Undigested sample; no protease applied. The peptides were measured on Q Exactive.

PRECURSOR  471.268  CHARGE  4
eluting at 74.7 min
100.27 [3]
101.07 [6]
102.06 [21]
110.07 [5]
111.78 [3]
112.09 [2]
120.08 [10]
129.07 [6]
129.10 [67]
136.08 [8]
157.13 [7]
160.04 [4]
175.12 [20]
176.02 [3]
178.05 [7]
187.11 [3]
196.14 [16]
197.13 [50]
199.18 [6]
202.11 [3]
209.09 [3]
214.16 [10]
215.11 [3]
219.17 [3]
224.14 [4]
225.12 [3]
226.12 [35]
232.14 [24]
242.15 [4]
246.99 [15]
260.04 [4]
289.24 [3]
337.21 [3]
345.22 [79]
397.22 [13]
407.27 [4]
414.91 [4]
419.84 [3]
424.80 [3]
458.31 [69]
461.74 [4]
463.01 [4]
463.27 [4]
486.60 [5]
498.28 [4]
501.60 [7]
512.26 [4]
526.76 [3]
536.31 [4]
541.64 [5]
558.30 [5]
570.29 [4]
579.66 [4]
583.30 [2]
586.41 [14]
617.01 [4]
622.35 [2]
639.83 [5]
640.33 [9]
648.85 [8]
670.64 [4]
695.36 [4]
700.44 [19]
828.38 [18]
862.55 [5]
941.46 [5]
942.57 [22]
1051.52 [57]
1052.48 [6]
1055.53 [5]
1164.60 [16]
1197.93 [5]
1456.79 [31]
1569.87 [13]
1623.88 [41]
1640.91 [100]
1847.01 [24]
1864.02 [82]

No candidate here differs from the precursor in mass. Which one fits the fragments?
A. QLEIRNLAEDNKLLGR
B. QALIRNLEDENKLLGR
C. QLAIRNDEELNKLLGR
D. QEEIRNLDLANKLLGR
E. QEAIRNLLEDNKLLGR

C, sequence QLAIRNDEELNKLLGR.

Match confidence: 99%
Labelled peaks: {"175.12": "y(1)", "232.14": "y(2)", "345.22": "y(3)", "458.31": "y(4)", "586.41": "y(5)", "700.44": "y(6)", "407.27": "y(7)^2+", "942.57": "y(8)", "536.31": "y(9)^2+", "1456.79": "y(12)", "1569.87": "y(13)", "1640.91": "y(14)", "242.15": "b(2)", "215.11": "y(2)-17", "463.27": "y(8)-17^2+", "1623.88": "y(14)-17", "224.14": "b(2)-18", "225.12": "b(2)-17", "397.22": "b(7)-18^2+", "461.74": "b(8)-18^2+", "1051.52": "b(9)-18", "1052.48": "b(9)-17", "526.76": "b(9)-17^2+", "1164.60": "b(10)-18", "583.30": "b(10)-17^2+", "639.83": "b(11)-18^2+", "640.33": "b(11)-17^2+", "101.07": "a(1)", "214.16": "a(2)", "102.06": "E immonium", "112.09": "R-17 immonium"}